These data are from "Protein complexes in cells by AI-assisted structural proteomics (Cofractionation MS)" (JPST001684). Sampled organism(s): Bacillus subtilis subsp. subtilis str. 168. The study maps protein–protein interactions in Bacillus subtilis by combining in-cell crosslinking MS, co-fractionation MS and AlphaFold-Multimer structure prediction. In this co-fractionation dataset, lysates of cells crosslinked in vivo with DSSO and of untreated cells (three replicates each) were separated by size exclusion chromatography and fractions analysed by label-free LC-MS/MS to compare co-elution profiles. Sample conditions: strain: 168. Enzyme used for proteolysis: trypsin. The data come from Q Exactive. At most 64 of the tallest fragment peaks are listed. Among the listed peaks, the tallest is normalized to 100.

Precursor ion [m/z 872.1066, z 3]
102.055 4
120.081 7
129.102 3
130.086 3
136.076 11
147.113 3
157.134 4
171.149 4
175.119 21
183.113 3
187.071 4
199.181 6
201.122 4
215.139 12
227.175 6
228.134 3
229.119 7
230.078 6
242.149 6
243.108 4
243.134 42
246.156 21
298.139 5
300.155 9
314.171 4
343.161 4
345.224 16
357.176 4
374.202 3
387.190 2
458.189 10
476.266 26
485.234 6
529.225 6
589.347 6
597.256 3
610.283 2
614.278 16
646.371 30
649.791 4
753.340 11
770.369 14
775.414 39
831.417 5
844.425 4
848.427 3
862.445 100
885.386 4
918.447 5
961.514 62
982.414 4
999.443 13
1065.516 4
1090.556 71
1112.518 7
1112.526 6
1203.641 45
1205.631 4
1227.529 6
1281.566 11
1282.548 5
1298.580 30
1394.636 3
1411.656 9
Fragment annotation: -
Peptide call: none found
Neutral mass: 2613.298 Da